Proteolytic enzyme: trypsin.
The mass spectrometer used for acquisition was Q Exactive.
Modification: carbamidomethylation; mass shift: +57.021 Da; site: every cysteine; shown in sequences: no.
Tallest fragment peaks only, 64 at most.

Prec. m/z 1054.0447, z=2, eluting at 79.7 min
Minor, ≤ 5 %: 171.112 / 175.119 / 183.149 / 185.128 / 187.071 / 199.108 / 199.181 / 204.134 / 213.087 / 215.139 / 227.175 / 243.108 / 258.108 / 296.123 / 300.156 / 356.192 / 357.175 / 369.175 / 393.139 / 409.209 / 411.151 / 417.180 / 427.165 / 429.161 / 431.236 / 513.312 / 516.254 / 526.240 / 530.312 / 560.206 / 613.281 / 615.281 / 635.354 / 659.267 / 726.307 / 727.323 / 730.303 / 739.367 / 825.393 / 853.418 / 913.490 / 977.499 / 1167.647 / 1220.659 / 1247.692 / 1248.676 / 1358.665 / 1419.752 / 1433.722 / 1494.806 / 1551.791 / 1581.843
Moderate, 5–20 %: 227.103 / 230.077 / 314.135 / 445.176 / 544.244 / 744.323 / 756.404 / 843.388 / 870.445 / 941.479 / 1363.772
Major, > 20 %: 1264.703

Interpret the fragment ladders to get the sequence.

The precursor is at m/z 1054.0447, its charge is 2+, and its neutral mass is 2106.075 Da.

y ladder, read from the C-terminal end, beginning with water plus a proton (19.018):
y1 175.119: +156.101 = R
y3 431.236: +256.117 = a mass that would fit Q + Q
y ion 756.404: +325.168 = a stretch that the mass alone does not identify
y ion 870.445: +114.041 = N
y ion 941.479: +71.034 = A
y ion 1167.647: +226.168 = a mass that would fit L/I + L/I
y ion 1264.703: +97.056 = P
y ion 1363.772: +99.069 = V
y ion 1494.806: +131.034 = M
y ion 1581.843: +87.037 = S
Mass difference, last y ion to MH+: 525.24 = a stretch that the mass alone does not identify

b series (read from the N-terminus; start 1.007, a proton):
b2 185.128: +184.121 = a gap that could be A + L/I
b3 300.156: +115.028 = D
b ion 613.281: +313.125 = a stretch that the mass alone does not identify
b ion 744.323: +131.042 = M
b ion 843.388: +99.065 = V

b 300.156 plus y 1581.843 differs from the neutral mass plus two protons by 226.09 = a gap that could be E + P

From these steps alone: (184.121 Da)D(226.09 Da)SMVP(226.168 Da)AN(325.168 Da)(256.117 Da)R.

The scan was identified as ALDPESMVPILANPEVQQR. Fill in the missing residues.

AL accounts for the 184.121 gap (calc. 184.121).
PE accounts for the 226.09 gap (calc. 226.095).
IL accounts for the 226.168 gap (calc. 226.168).
PEV accounts for the 325.168 gap (calc. 325.164).
QQ accounts for the 256.117 gap (calc. 256.117).
Calculated mass 2106.078 Da; observed 2106.075 Da.

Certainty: 99%
Fragment annotation: 175.12 y1 | 431.24 y3 | 756.40 y6 | 870.45 y7 | 941.48 y8 | 1167.65 y10 | 1264.70 y11 | 1363.77 y12 | 1494.81 y13 | 1581.84 y14 | 185.13 b2 | 300.16 b3 | 613.28 b6 | 744.32 b7 | 843.39 b8 | 739.37 y6-17 | 853.42 y7-17 | 726.31 b7-18 | 199.11 internal PE-28 | 199.18 internal IL-28 | 213.09 internal DP | 227.10 internal PE | 227.18 internal IL | 296.12 internal PES-18 | 314.14 internal PES | 356.19 internal VQQ | 357.18 internal EVQ | 429.16 internal DPES | 445.18 internal PESM | 544.24 internal PESMV